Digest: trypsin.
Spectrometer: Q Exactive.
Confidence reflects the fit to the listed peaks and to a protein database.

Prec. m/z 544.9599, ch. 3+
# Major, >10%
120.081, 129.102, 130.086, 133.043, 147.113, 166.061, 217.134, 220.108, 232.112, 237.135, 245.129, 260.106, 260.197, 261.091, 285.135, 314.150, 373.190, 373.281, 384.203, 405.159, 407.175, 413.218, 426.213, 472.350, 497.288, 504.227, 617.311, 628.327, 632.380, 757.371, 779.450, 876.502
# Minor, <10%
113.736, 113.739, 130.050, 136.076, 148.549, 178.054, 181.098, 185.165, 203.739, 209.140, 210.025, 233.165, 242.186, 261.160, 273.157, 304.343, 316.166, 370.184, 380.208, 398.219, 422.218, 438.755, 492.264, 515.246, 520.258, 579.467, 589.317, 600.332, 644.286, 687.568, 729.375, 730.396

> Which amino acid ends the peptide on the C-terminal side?
Lysine (K)

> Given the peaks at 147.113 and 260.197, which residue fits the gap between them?
They sit 113.084 apart, and that matches leucine or isoleucine (L/I) (residue mass 113.084).

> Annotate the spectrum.
147.113 (y1), 260.197 (y2), 373.281 (y3), 472.350 (y4), 632.380 (y5), 779.450 (y6), 876.502 (y7), 438.755 (y7++), 237.135 (b2), 384.203 (b3), 497.288 (b4), 628.327 (b5), 757.371 (b6), 129.102 (y1-H2O), 130.086 (y1-NH3), 242.186 (y2-H2O), 370.184 (b6-H2O++), 209.140 (a2), 600.332 (a5), 729.375 (a6), 217.134 (internal-PF-CO), 232.112 (internal-C[Carbamidomethyl]V-CO), 233.165 (internal-FL-CO), 245.129 (internal-PF), 260.106 (internal-C[Carbamidomethyl]V), 261.091 (internal-ME), 261.160 (internal-FL), 285.135 (internal-HF), 373.190 (internal-C[Carbamidomethyl]VI), 398.219 (internal-HFL), 405.159 (internal-PFC[Carbamidomethyl]), 407.175 (internal-FC[Carbamidomethyl]V), 504.227 (internal-PFC[Carbamidomethyl]V), 520.258 (internal-FC[Carbamidomethyl]VI), 617.311 (internal-PFC[Carbamidomethyl]VI), 730.396 (internal-PFC[Carbamidomethyl]VIL), 120.081 (imm F), 133.043 (imm C(cam))

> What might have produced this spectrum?
VHFLMEPFC[Carbamidomethyl]VILK - 99%

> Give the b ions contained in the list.
b2, b3, b4, b5 and b6.